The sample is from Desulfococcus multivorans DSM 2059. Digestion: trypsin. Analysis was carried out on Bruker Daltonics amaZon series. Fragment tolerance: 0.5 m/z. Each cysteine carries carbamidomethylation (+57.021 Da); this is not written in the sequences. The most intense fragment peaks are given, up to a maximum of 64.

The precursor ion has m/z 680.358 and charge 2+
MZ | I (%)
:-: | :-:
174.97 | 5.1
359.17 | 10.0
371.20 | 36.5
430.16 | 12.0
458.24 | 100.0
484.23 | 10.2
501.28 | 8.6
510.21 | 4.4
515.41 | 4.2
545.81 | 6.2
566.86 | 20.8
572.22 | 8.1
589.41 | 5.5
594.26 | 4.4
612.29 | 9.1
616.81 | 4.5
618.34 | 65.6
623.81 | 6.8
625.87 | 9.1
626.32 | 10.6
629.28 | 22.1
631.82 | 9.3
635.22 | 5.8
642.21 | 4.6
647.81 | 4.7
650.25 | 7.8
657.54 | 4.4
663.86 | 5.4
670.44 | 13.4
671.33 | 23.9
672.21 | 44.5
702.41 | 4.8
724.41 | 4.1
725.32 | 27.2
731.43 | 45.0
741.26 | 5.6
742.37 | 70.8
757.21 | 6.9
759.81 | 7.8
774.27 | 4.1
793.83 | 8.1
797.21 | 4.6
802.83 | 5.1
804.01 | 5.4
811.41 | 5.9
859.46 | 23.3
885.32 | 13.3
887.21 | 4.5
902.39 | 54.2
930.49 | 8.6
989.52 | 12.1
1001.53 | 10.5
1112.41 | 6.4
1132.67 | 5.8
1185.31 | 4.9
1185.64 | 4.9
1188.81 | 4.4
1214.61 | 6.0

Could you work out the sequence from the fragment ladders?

Taking the precursor at m/z 680.358 with its charge of 2+, we get a neutral mass of 1358.701 Da.

y ladder from the C-terminus, baseline water + proton = 19.018:
y1 174.97: +155.95 = R
y3 371.20: +196.23 = a gap, perhaps P + V
y4 458.24: +87.04 = S
y5 618.34: +160.10 = C(+57.02)
y6 731.43: +113.09 = L/I
y7 859.46: +128.03 = K/Q
y8 930.49: +71.03 = A
y9 1001.53: +71.04 = A
y10 1132.67: +131.14 = M
Interval from the last y ion to the full peptide (MH+): 227.04 = a gap, perhaps A + R, or K/Q + V, or L/I + N

We read the b series from the N-terminus, starting from a proton (1.007):
b? 359.17: +358.16 = a stretch of undetermined residues
b? 430.16: +70.99 = A
b? 501.28: +71.12 = A
b? 629.28: +128.00 = K/Q
b? 742.37: +113.09 = L/I
b? 902.39: +160.02 = C(+57.02)
b? 989.52: +87.13 = S
b? 1185.64: +196.12 = a gap, perhaps P + V
Gap between the last b ion and the whole peptide (MH+, less water): 156.06 = R

Together the steps give [227.04 Da]MAA(K/Q)LCS[196.12 Da]R, with each open stretch written as its mass. L is written for L/I.

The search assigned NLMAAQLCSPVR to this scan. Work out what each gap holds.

227.04: NL, 227.127 by calculation
196.12: PV, 196.121 by calculation
The peptide's calculated mass is 1358.680 Da.

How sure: 99%
Assigned peaks:
m/z 174.97: y1+
m/z 371.20: y3+
m/z 458.24: y4+
m/z 618.34: y5+
m/z 731.43: y6+
m/z 859.46: y7+
m/z 930.49: y8+
m/z 1001.53: y9+
m/z 1132.67: y10+
m/z 566.86: y10++
m/z 359.17: b3+
m/z 430.16: b4+
m/z 501.28: b5+
m/z 629.28: b6+
m/z 742.37: b7+
m/z 902.39: b8+
m/z 989.52: b9+
m/z 1185.64: b11+
m/z 484.23: b5-NH3+
m/z 612.29: b6-NH3+
m/z 724.41: b7-H2O+
m/z 725.32: b7-NH3+
m/z 885.32: b8-NH3+
m/z 671.33: prec-H2O++
m/z 672.21: prec-NH3++